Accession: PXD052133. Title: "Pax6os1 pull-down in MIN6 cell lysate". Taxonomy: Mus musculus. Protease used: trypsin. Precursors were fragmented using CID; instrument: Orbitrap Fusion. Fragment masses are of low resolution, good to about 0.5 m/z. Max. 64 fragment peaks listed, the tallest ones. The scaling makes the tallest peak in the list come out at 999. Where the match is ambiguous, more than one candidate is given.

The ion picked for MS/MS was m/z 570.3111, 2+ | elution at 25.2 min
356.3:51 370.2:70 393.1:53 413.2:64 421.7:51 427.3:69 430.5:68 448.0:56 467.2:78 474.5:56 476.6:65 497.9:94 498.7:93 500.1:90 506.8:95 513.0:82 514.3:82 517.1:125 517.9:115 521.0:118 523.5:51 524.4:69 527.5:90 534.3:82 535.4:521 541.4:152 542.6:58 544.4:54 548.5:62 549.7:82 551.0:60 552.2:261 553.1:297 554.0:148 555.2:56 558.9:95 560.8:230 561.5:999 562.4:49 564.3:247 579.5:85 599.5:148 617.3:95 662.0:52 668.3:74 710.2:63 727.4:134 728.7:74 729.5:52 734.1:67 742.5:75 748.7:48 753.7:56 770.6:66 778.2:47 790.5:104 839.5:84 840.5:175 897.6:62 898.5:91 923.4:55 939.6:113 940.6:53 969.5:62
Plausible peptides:
1) GLELQTQQSK(+8) (99%)
Molecular formula: C41[13C]6H82N12[15N]2O18 | Calculated mass: 1138.6074 Da | Error: +0.3 ppm | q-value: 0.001 | From protein: Presequence protease, mitochondrial (Pitrm1, Q8K411) | Measured neutral mass: 1138.608 Da
Assignments:
y3: 370.2
b5-NH3: 524.4
b5: 541.4
p-H2O^2+: 561.5
y5: 599.5
y6: 727.4
a7: 742.5
b7: 770.6
y7: 840.5
b8: 898.5
y8: 969.5